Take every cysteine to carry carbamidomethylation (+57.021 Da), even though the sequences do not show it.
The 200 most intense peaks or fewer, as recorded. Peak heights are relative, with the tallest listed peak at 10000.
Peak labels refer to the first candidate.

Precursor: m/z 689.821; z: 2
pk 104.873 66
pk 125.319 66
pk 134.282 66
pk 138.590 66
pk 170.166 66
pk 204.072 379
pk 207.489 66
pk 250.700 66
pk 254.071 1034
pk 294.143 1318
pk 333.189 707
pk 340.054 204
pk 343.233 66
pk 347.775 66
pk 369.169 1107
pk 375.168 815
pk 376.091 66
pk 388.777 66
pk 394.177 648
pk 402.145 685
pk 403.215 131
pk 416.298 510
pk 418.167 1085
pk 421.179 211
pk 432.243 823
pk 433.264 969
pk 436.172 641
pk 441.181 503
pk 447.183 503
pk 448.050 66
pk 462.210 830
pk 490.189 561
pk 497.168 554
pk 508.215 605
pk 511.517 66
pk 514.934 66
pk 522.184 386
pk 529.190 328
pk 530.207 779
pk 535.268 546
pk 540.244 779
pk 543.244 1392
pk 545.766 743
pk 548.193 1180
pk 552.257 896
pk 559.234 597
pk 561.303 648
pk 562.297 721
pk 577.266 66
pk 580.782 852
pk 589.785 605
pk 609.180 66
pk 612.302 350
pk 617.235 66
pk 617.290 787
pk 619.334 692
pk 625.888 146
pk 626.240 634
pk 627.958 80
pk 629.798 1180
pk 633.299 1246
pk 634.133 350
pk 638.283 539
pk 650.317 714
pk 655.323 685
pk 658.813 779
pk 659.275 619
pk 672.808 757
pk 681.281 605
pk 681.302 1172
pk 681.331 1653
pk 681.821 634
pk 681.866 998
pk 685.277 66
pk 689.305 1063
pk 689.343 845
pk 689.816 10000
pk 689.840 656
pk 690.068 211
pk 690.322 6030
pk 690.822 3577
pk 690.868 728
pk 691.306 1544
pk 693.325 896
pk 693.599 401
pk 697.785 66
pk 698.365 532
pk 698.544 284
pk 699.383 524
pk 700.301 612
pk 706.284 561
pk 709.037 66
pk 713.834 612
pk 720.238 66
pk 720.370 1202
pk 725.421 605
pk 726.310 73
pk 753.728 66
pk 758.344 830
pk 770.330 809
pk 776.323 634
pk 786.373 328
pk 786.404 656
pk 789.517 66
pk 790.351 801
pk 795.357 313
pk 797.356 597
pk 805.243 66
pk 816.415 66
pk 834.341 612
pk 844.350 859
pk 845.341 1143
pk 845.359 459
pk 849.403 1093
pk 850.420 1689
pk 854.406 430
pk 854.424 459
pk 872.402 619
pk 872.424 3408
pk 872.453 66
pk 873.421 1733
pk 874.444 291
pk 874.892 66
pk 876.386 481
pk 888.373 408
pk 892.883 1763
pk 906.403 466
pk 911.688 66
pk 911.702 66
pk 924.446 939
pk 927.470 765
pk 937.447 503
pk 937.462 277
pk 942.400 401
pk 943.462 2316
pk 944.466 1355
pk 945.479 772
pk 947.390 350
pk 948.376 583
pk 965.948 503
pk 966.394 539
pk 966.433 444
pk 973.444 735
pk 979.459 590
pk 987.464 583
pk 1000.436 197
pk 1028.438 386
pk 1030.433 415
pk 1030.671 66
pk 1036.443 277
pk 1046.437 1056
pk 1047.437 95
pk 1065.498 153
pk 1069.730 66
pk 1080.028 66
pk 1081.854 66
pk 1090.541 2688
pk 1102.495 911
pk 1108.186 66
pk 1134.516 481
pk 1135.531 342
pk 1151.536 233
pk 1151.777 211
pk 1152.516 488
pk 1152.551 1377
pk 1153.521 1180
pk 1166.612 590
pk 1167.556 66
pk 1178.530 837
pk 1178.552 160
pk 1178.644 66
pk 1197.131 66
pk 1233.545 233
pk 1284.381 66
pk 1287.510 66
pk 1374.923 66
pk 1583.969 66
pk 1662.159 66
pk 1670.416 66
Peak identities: y2 333.189 | b4-H2O 418.167 | b5-NH3 490.189 | y9^2 545.766 | internal-HEVW 552.257 | y4 561.303 | y10-NH3^2 580.782 | b7 681.281 | parent-NH3^2 681.302 | y5-NH3 681.331 | parent^2 689.816 | parent^2+i 690.322 | parent^2+2i 690.822 | y5 698.365 | y7-H2O 854.424 | y7 872.424 | y7+i 873.421 | y8 943.462 | y8+i 944.466 | b9 947.390 | b10-H2O 1028.438 | b10 1046.437 | b10+i 1047.437 | y9 1090.541
Ranking: {"NSSFASSHEVWK": "confident, 99%"}
Chemical formula: C61H87N17O20 | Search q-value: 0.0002 | Source protein: DNA-directed RNA polymerase III subunit RPC6 (POLR3F, Q9H1D9) | Measured neutral mass: 1377.627 Da | Stretches of unproven order: N1-S3, W11-K12

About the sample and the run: Sample from Homo sapiens. The sample: material: esophagogastric junction tissue. Proteolytic enzyme: trypsin. Source instrument: autoflex.